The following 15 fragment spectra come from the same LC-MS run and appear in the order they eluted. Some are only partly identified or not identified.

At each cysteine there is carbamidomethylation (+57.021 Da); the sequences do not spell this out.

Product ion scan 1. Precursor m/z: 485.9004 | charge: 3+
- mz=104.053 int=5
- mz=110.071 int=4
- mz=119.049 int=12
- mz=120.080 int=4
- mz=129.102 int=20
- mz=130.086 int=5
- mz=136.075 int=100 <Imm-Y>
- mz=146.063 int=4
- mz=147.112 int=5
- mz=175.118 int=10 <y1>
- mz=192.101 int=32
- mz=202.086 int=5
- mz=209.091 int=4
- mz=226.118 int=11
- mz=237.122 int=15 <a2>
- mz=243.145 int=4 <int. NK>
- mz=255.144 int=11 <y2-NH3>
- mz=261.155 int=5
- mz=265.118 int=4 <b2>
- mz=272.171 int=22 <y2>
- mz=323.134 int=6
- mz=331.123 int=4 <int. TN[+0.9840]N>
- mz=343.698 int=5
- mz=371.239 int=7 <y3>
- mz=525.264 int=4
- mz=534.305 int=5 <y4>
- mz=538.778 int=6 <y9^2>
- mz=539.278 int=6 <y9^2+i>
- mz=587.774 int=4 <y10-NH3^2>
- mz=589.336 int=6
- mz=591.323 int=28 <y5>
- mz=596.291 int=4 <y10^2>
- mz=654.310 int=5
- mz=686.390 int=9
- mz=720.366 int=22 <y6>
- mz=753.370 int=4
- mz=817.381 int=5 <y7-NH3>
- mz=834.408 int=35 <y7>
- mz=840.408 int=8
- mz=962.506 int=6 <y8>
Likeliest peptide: YTN[+0.9840]NKNEGYVPR (85%) / YTNN[+0.9840]KNEGYVPR (15%)
The fragments leave the site open.
Modified residues: deamidation on N3 | Explained intensity: 65% | Order taken from the database: Y1-T2

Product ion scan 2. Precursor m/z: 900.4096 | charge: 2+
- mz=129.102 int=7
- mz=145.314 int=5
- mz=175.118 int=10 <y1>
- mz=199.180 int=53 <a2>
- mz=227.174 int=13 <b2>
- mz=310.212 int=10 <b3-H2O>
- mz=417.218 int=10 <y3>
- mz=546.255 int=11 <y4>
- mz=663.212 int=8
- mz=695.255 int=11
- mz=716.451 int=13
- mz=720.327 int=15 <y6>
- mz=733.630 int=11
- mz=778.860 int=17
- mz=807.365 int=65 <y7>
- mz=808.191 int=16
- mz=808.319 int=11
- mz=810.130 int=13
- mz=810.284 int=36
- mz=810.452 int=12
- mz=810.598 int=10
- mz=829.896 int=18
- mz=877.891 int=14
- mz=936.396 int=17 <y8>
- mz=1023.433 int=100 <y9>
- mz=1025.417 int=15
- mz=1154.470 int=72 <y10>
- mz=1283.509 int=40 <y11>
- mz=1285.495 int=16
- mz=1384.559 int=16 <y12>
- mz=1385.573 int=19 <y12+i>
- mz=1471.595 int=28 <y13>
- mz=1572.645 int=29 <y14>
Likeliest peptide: LLTSTEMSESSSENQR as its M+1 isotope (99%)
Modified residues: none | Explained intensity: 68% | Order taken from the database: N14-Q15

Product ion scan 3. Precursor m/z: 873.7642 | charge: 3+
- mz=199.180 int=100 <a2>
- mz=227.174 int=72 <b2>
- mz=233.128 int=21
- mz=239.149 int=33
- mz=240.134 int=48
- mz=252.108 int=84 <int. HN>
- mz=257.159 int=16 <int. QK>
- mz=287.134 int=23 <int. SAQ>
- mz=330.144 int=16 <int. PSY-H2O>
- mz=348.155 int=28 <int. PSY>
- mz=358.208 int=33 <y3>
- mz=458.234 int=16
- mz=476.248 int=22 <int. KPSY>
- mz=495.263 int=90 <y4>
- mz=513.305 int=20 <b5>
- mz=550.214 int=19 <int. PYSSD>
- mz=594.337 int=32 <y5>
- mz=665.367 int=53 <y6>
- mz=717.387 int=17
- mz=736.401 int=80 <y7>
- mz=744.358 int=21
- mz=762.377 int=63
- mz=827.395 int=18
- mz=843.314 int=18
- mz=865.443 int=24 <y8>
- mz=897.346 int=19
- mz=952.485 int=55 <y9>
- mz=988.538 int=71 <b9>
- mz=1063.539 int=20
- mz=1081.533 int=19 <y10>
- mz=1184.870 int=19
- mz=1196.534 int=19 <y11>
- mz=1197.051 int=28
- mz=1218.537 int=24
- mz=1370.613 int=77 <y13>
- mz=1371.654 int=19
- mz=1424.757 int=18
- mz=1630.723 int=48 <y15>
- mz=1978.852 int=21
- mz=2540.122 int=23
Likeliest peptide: ILSAQKPSYPYSSDESEAAVHNPK as its M+1 isotope (99%)
Modified residues: none | Explained intensity: 69% | Order taken from the database: S3-Q5, K6-Y9, P10-Y11, N22-K24

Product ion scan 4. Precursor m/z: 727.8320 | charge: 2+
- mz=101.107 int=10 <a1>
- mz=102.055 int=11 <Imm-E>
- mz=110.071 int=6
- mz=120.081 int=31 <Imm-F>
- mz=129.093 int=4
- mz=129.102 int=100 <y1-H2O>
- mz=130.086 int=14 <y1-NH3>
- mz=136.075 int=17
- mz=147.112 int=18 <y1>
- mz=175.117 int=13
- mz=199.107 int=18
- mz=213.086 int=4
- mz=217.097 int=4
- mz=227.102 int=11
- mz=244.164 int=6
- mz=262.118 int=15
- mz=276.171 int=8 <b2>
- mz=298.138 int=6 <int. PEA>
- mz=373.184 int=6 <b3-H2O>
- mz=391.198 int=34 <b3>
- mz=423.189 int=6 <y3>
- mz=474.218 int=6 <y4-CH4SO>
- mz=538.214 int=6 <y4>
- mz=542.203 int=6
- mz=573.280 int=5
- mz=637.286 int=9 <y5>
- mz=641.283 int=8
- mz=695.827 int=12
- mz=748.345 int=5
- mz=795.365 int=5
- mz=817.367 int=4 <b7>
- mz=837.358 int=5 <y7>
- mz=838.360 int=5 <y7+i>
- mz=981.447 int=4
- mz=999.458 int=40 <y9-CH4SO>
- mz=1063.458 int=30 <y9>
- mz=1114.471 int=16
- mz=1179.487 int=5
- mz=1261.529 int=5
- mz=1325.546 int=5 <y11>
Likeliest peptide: KFDPEAEVDM[+15.9949]EK as its M+1 isotope (99%)
Modified residues: oxidation on M10 | Explained intensity: 68% | Order taken from the database: P4-E5, A6-E7, M10-E11

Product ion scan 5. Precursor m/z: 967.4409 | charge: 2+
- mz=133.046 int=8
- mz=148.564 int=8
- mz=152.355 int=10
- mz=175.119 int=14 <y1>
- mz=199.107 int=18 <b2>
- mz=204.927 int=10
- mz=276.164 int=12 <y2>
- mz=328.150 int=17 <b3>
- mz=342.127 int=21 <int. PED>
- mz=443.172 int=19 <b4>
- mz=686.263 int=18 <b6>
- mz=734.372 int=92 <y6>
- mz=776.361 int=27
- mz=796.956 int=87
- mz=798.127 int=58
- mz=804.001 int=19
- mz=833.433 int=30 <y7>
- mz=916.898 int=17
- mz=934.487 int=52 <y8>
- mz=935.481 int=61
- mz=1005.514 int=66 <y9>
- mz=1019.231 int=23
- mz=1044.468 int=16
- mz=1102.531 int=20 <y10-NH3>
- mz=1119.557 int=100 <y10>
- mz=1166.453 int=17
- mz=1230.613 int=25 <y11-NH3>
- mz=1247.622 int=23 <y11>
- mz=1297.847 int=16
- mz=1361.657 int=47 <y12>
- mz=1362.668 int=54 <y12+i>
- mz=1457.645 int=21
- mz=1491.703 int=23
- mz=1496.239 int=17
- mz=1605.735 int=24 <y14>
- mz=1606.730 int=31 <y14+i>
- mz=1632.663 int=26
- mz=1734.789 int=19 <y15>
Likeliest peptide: TPEDENQNATVSEEITR as its M+1 isotope (99%)
Modified residues: none | Explained intensity: 60% | Order taken from the database: T1-P2, S12-I15

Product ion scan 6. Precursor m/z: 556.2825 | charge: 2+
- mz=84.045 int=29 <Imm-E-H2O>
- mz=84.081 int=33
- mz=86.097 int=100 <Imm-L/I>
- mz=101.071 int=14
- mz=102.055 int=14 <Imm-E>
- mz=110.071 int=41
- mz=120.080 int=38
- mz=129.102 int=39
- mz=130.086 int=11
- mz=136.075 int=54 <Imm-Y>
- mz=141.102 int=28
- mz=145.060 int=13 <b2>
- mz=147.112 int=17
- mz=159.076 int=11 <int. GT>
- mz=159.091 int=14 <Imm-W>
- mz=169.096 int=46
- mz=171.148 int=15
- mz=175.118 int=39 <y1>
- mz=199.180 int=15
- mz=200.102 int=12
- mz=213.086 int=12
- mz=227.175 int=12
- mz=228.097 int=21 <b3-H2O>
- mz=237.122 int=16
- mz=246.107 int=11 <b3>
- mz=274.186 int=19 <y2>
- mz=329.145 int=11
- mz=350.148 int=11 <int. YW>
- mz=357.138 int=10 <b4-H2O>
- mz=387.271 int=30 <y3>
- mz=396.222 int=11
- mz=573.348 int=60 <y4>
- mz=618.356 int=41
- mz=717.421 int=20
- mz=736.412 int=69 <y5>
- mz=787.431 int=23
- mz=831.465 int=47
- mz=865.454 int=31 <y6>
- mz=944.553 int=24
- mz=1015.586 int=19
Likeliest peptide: SGTEYWIVR as its M+1 isotope (99%)
Modified residues: none | Explained intensity: 50% | Order taken from the database: S1-G2

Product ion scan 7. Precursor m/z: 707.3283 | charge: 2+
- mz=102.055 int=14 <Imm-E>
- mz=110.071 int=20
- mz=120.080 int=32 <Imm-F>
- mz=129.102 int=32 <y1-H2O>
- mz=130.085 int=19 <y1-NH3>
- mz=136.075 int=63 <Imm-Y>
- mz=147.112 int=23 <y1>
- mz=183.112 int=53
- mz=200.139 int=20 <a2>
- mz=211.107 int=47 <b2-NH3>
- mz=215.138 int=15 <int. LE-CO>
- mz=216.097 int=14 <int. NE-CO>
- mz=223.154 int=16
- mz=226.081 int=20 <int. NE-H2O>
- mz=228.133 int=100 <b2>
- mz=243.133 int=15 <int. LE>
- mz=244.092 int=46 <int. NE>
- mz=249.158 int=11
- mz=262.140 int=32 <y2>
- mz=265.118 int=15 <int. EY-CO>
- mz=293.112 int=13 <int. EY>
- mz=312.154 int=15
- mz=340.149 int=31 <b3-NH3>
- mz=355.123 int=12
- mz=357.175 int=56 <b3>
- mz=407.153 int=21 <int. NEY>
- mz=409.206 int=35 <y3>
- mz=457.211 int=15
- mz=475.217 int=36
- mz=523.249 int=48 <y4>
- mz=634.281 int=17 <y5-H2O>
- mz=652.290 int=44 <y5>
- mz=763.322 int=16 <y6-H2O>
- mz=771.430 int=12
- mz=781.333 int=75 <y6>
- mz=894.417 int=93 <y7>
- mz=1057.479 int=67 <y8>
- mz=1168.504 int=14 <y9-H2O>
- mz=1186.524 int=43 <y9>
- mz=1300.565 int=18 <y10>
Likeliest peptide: LNEYLEENFDK (75%)

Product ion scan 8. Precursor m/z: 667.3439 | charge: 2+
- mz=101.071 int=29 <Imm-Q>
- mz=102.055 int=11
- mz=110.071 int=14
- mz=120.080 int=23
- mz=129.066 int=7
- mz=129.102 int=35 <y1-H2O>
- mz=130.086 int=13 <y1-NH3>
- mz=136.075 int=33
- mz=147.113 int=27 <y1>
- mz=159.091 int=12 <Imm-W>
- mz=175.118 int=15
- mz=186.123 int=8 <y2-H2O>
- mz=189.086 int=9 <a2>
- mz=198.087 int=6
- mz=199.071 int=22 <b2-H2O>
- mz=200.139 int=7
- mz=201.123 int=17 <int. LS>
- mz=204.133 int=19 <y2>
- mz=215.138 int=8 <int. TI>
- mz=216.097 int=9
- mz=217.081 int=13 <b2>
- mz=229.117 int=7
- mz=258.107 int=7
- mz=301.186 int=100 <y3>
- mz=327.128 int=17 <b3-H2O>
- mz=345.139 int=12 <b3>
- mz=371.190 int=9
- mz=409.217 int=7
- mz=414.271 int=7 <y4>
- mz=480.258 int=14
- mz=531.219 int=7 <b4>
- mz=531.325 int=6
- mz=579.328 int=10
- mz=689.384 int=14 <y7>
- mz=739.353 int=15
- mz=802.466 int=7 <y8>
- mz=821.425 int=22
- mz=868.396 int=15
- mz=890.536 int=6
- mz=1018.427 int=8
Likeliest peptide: DTQWLSSTIPGK as its M+1 isotope (99%)
Modified residues: none | Explained intensity: 60% | Order taken from the database: D1-T2, S6-T8

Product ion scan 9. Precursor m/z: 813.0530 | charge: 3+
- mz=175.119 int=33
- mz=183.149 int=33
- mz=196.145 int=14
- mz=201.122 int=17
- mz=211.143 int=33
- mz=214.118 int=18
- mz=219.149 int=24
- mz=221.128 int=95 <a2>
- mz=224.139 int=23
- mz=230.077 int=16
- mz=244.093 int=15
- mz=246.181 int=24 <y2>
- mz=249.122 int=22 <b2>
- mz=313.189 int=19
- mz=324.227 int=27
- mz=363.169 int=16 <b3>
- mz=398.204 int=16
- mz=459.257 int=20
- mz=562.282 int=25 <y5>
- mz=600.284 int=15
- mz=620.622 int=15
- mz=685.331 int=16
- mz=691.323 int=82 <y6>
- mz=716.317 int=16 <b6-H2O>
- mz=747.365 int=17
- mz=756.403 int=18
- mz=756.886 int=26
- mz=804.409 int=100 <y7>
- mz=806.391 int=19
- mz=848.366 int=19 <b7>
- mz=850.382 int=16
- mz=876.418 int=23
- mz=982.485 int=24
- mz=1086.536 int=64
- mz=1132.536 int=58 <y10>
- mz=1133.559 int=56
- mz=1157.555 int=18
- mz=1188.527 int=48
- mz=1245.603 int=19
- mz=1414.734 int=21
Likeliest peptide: TFNEEINTQNLDNVIENSDVK as its M+1 isotope (45%) / TFNEEINTQN[+0.9840]LDNVIENSDVK (25%) / TFNEEIN[+0.9840]TQNLDNVIENSDVK (10%) / TFNEEINTQ[+0.9840]NLDNVIENSDVK (10%)
A deamidated peptide is hard to tell from a heavier isotope of the unmodified one.

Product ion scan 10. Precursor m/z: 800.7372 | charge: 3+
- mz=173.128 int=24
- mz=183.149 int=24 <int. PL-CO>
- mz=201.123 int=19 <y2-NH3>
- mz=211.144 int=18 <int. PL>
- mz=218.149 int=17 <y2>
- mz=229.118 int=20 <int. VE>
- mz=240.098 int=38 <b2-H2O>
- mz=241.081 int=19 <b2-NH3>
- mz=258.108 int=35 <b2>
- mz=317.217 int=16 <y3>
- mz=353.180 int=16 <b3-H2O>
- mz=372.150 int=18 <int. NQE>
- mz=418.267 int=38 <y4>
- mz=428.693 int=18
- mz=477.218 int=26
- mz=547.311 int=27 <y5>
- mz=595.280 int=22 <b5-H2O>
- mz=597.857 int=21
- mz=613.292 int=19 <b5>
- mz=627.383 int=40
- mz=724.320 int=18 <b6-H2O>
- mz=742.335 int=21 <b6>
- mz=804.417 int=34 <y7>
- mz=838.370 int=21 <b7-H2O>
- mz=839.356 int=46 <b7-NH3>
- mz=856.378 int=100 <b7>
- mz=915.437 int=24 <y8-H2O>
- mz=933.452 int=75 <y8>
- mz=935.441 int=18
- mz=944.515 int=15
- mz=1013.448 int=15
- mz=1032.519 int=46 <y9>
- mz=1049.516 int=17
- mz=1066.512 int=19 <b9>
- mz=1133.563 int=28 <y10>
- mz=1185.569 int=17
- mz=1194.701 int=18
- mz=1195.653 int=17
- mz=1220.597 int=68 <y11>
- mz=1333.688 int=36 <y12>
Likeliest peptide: EQLNQENPLLSTVEQEETVAK as its M+1 isotope (99%)
Modified residues: none | Explained intensity: 78% | Order taken from the database: E1-Q2, L3-Q5, P8-L9, Q15-E16, A20-K21

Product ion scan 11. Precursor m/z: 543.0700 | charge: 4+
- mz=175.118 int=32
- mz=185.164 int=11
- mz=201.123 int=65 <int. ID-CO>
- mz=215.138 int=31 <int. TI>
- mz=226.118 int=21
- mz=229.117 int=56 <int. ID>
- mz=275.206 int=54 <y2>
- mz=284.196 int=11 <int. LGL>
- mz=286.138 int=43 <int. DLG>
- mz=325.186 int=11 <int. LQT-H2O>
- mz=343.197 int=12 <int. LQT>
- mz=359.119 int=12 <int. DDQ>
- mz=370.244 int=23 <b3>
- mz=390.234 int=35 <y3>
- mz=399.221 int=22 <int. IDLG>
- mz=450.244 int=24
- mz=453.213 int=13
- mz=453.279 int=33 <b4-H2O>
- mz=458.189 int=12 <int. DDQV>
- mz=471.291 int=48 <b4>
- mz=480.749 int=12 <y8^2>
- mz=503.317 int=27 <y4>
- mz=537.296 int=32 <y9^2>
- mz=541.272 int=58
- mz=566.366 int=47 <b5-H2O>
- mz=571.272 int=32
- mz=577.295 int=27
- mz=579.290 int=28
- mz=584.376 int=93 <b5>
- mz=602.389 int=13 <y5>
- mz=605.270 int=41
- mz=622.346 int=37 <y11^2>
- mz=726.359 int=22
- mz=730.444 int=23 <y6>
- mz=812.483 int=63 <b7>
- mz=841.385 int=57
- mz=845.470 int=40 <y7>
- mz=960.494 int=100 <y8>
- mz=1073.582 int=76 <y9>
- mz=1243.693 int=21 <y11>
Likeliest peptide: KLQTIIDLGLLDDQVIDKK as its M+1 isotope (99%)
Modified residues: none | Explained intensity: 74% | Order taken from the database: K1-Q3, I6-D7, G9-L10

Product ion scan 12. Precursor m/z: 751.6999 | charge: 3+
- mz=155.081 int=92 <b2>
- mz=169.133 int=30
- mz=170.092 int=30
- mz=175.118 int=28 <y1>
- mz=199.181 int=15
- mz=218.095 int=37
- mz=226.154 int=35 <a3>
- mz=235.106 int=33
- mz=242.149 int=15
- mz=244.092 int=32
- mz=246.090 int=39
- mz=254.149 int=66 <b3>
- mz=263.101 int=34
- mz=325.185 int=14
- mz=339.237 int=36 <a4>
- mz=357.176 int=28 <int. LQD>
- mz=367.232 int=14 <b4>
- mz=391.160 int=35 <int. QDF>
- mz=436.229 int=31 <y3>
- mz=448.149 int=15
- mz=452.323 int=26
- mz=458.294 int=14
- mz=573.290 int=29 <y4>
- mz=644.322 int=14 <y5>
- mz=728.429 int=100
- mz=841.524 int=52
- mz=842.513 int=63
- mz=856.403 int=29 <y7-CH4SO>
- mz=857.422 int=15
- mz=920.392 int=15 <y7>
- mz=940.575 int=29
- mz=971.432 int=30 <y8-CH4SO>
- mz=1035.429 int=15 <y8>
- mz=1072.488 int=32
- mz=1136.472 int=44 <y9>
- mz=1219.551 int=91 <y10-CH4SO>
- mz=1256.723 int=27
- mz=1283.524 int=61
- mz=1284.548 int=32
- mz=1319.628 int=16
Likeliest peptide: GPVLLQDFVFTDEM[+15.9949]AHFNR as its M+1 isotope (99%)
Modified residues: oxidation on M14 | Explained intensity: 45% | Order taken from the database: G1-P2, L5-F10, E13-M14, F17-N18

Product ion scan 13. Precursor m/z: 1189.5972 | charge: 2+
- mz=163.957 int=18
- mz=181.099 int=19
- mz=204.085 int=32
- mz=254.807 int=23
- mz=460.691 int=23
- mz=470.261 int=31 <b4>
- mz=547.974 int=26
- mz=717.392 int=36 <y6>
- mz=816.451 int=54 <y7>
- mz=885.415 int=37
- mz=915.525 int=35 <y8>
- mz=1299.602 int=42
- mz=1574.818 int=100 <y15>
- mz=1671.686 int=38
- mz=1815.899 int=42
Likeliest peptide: LLQDWM[+15.9949]SDTDGAIVVQDVVTR as its M+1 isotope (80%) / LLQDW[+15.9949]MSDTDGAIVVQDVVTR as its M+1 isotope (10%)
The fragments leave the site open.

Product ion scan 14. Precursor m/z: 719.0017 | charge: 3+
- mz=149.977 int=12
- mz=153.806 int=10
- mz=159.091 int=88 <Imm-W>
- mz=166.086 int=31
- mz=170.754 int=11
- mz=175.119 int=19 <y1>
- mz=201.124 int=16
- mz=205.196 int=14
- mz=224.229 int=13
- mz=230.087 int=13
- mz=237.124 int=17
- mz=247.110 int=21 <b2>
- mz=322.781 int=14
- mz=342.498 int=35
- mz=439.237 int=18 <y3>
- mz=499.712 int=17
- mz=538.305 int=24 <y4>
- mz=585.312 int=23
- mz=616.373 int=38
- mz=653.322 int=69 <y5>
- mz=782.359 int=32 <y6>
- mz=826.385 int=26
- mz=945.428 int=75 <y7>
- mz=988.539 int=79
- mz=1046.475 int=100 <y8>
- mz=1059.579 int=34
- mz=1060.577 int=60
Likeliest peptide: VM[+15.9949]LGDYNWLTYEDVYTR as its M+1 isotope (98%)
Modified residues: oxidation on M2 | Explained intensity: 49% | Order taken from the database: V1-M2, L3-L9, Y15-T16

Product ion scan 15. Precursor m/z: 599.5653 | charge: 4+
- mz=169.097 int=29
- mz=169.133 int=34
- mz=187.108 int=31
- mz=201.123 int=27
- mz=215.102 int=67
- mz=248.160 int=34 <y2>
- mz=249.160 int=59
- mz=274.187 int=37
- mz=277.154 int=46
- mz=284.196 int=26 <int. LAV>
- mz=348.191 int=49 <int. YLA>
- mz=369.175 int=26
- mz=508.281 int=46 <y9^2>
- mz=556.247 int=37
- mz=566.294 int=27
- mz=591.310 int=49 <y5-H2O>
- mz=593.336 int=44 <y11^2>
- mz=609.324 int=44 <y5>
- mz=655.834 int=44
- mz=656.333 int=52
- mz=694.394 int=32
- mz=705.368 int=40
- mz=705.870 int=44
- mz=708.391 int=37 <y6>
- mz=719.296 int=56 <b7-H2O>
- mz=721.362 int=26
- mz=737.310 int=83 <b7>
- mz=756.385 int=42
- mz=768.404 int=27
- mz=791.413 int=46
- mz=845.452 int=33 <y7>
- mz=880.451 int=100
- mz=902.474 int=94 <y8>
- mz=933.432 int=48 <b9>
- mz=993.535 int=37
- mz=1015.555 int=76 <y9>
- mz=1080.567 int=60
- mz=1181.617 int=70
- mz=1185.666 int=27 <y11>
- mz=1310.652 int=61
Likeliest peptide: YKGEN[+0.9840]GSPVYLAVLGHVFDVTK as its M+1 isotope (90%)
Modified residues: deamidation on N5 | Explained intensity: 40% | Order taken from the database: Y1-S7, P8-V9, Y10-L11, A12-V13, F18-V20, T21-K22

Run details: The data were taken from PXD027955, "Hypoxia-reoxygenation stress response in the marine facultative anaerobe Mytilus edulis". The biological material was derived from Mytilus edulis. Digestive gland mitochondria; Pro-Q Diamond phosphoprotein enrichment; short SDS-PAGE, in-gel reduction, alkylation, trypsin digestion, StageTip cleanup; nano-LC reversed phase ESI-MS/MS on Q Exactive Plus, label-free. The sample: material: digestive gland mitochondria; extract: phosphoprotein enrichment; treatment: normoxic control. Proteins were subjected to digestion with trypsin.